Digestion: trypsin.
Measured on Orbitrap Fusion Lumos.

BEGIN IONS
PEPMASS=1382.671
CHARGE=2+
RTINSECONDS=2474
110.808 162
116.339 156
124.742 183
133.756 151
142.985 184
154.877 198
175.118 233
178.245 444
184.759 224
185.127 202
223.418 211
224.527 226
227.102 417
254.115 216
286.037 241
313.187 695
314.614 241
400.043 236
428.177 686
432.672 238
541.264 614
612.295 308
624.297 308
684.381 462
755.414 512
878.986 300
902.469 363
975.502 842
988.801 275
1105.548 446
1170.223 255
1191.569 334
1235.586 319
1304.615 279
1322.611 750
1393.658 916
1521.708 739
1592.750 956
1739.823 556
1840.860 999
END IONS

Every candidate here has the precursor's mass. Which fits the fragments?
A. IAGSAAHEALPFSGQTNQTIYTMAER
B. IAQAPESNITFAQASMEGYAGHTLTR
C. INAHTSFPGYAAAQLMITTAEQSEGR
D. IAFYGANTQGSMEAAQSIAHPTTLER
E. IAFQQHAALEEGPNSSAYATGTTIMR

(B)

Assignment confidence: almost certain
Assigned peaks: y1 at 175.118, b2 at 185.127, internal-PE at 227.102, b3 at 313.187, internal-PESN at 428.177, internal-PESNI at 541.264, y6 at 684.381, y7 at 755.414, y9 at 975.502, y11 at 1235.586, y12-H2O at 1304.615, y12 at 1322.611, y13 at 1393.658, y14 at 1521.708, y15 at 1592.750, y16 at 1739.823, y17 at 1840.860